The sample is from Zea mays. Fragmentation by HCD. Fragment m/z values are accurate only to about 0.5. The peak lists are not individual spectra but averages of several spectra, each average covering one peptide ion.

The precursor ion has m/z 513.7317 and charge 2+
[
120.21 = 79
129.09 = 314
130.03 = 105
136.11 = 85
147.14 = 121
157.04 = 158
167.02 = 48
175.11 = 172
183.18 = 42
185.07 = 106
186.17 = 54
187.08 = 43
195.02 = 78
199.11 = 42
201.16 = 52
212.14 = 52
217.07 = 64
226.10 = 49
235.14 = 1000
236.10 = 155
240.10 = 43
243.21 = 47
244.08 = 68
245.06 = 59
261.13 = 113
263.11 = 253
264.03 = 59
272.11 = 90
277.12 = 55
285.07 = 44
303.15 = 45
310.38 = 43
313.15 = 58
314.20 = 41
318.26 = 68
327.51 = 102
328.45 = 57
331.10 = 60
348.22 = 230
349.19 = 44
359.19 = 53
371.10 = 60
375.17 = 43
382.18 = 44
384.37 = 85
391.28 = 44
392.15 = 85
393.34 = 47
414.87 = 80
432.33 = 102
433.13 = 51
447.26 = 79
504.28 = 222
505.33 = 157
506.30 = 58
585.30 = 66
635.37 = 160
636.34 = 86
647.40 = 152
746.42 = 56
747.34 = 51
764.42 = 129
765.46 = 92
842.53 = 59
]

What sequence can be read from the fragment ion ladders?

Neutral precursor mass: 1025.449 Da, from m/z 513.7317 at charge 2+.

We read the y series from the C-terminus, starting from water plus a proton (19.018):
y1 147.14: +128.12 = K/Q
y2 261.13: +113.99 = N
y3 348.22: +87.09 = S
y4 447.26: +99.04 = V
y5 504.28: +57.02 = G
y6 635.37: +131.09 = M
y7 764.42: +129.05 = E
Subtracting the last y ion from MH+: 262.04 = a mass that would fit D + F, or D + M(+15.99), or M + M, or V + Y

b-ion ladder, read starting at the N-terminus, from a single proton (1.007):
b2 263.11: +262.10 = a mass that would fit D + F, or D + M(+15.99), or M + M, or V + Y
b3 392.15: +129.04 = E

What the steps support is {262.10}EMGVSN(K/Q); they leave the rest open.

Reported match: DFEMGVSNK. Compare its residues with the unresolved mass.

DF accounts for the 262.10 gap (calc. 262.095).
Peptide mass: 1025.449 Da (calculated).

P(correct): 0.99
Fragment matches: 120.21 imm(F), 129.09 y1-H2O, 147.14 y1, 235.14 a2, 243.21 y2-H2O, 261.13 y2, 263.11 b2, 348.22 y3, 392.15 b3, 447.26 y4, 504.28 y5, 635.37 y6, 636.34 y6 13C, 746.42 y7-H2O, 764.42 y7